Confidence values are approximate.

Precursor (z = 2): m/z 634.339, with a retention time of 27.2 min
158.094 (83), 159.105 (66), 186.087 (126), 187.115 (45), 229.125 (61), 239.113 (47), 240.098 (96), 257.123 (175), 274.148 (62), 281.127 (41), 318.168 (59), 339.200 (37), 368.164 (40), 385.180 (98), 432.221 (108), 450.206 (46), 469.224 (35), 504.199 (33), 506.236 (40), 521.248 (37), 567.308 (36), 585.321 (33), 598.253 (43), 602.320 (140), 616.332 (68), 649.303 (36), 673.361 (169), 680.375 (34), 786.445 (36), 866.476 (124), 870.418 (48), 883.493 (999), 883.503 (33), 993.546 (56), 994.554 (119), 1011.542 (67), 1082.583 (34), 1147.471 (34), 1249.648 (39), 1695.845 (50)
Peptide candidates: {"NAAQPIAGLNNGK": "firm"}
Modifications: none
Molecular formula: C53H90N18O18
Calculated monoisotopic mass: 1266.6680 Da
Intensity explained: 41%
Species: Saccharomyces cerevisiae
Residues the ladder does not order: N1-A2, G8-L9, N10-K13
Peak annotations: a_2 (158.09); b_2 (186.09); a_3 (229.13); b_3-18 (239.11); b_3-17 (240.10); b_3 (257.12); internal QPI (339.20); b_4 (385.18); y_4 (432.22); y_6 (602.32); y_7 (673.36); y_8 (786.45); y_9-17 (866.48); y_9 (883.50); y_10 (1011.54); y_11 (1082.58)

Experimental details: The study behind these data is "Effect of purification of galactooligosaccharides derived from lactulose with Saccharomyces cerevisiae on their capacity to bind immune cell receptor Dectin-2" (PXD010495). Taxon: Saccharomyces cerevisiae. Proteins were proteolysed with trypsin. MS used: TripleTOF 5600.